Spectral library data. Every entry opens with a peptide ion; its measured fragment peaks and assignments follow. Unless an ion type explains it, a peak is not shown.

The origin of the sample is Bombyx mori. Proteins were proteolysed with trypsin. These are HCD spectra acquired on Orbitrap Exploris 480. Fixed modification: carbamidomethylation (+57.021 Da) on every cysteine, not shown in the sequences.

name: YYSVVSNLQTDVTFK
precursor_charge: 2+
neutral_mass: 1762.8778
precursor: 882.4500
mz: [294.182, 299.140, 327.135, 332.160, 350.174, 395.231, 396.157, 414.168, 494.302, 495.225, 609.326, 710.374, 838.435, 951.516, 1065.561, 1152.594, 1350.729, 1437.762]
intensity: [171, 1000, 532, 239, 140, 277, 697, 392, 138, 280, 108, 239, 238, 193, 223, 922, 101, 345]
assignment: ["y2", "a2", "b2", "int. YSV-H2O", "int. YSV", "y3", "b3-H2O", "b3", "y4", "b4-H2O", "y5", "y6", "y7", "y8", "y9", "y10", "y12", "y13"]
Confidence in the match: 99%

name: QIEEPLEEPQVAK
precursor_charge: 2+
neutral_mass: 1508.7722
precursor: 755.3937
mz: [183.150, 211.144, 214.156, 218.150, 224.140, 225.124, 226.119, 241.082, 242.150, 243.135, 259.093, 317.219, 325.189, 340.188, 353.182, 354.166, 371.193, 396.227, 454.232, 469.231, 482.225, 500.239, 505.781, 542.331, 580.265, 653.364, 671.375, 694.345, 746.388, 800.416, 821.412, 913.499, 950.448, 1010.554, 1121.579, 1122.566, 1139.599, 1175.560, 1250.619, 1268.640]
intensity: [171, 101, 856, 175, 199, 307, 211, 207, 267, 54, 287, 94, 199, 116, 164, 199, 159, 87, 76, 163, 270, 70, 226, 855, 51, 90, 205, 89, 229, 277, 65, 124, 146, 1000, 51, 51, 132, 77, 53, 290]
assignment: ["int. PL-CO", "int. PL", "a2", "y2", "b2-H2O", "b2-NH3", "int. PQ", "int. EE-H2O", "b2", "int. IE", "int. EE", "y3", "int. PQV", "int. EPL", "b3-H2O", "b3-NH3", "b3", "int. PQVA", "int. EPQV", "int. IEEP", "b4-H2O", "b4", "y9 2+", "y5", "b5-NH3", "y6-H2O", "y6", "int. PLEEPQ", "parent-H2O 2+", "y7", "b7-H2O", "y8", "b8-H2O", "y9", "y10-H2O", "y10-NH3", "y10", "b10-H2O", "y11-H2O", "y11"]
Confidence in the match: 99%